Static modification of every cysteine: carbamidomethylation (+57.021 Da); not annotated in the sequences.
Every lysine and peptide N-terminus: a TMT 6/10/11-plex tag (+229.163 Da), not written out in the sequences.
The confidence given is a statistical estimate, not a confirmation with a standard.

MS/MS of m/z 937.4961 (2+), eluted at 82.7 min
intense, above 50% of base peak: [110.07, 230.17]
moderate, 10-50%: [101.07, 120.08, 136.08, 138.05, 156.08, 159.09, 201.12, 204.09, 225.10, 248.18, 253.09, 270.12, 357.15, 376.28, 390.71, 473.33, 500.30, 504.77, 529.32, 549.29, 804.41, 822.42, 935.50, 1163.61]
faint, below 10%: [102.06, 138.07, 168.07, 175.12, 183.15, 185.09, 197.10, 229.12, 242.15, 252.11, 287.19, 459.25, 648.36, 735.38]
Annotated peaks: y2 +HN at 270.12, y3 +S at 357.15, b1 +G at 287.19, b3 +FD at 549.29, b4 +V at 648.36, b5 +S at 735.38, b6 +S at 822.42, b7 +I at 935.50, b9 +LD at 1163.61, y2-H2O at 252.11, y2-NH3 at 253.09, b6-H2O at 804.41, internal SH-CO at 197.10, internal SI at 201.12, internal SH at 225.10, internal LD at 229.12, internal LQ at 242.15, imm Q at 101.07, imm H at 110.07, imm F at 120.08, whole tag at 230.17
ID: GFDVSSILDLQLSHN, probability 99%
Modifications: only the fixed ones; Calculated monoisotopic mass: 1872.9784 Da; Matched intensity: 63%; Bonds covered: 9 of 14; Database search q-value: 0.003; Precursor neutral mass: 1872.978 Da; Specificity: one end was not made by the enzyme; Order not fixed by the main ion series: F2-D3, L8-D9, L10-L12, H14-N15

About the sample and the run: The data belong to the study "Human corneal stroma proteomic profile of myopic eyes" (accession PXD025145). The origin of the sample is Homo sapiens. Sample details: run type: fraction series; material: corneal stroma tissue (surgical lenticule); clinical group: myopia; tmt channels: low myopia (3 pools) and high myopia (3 pools); fraction: fraction 14. enzyme=trypsin. Note that the data were acquired on Q Exactive with HCD fragmentation.